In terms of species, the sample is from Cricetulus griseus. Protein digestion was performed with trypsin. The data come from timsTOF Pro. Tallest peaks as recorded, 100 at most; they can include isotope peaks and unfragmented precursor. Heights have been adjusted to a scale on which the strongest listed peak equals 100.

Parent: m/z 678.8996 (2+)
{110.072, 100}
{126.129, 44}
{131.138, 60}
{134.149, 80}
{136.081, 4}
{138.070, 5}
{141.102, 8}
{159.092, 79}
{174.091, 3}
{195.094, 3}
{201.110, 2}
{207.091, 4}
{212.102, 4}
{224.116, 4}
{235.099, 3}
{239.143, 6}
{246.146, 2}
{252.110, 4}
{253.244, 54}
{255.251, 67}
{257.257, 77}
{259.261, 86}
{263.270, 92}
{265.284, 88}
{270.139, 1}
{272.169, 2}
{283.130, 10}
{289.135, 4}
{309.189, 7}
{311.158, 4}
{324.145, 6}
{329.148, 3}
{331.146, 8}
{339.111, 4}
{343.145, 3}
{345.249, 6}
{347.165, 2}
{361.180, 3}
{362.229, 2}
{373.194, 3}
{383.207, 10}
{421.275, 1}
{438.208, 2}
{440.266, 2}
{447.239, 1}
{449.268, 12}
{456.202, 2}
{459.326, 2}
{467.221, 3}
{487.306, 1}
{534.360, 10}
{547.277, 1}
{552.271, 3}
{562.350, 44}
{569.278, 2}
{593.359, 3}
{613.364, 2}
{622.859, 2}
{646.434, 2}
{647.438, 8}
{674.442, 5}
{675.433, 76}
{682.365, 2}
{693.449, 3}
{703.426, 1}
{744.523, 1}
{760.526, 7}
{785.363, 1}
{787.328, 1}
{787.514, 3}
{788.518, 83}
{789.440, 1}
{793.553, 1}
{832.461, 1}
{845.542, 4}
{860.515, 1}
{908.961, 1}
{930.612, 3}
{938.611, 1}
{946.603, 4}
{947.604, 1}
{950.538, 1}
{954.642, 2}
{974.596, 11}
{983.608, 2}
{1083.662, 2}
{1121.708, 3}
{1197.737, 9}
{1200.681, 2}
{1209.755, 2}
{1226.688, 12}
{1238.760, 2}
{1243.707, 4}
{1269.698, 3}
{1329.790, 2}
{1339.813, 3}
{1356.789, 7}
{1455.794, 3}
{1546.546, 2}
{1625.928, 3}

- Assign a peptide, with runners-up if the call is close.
  [TMTpro]-GSIILWHNL, probability 99%

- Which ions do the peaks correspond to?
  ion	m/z
y2	246.146
y3	383.207
y4	569.278
y5	682.365
b1	362.229
b2	449.268
b3	562.350
b4	675.433
b5	788.518
b6	974.596
b8^2+	613.364
a2	421.275
a3	534.360
a4	647.438
a5	760.526
a6	946.603
p	1356.789
Imm-H	110.072
Imm-W	159.092
reporter	126.129
reporter	131.138
reporter	134.149
a6 13C	947.604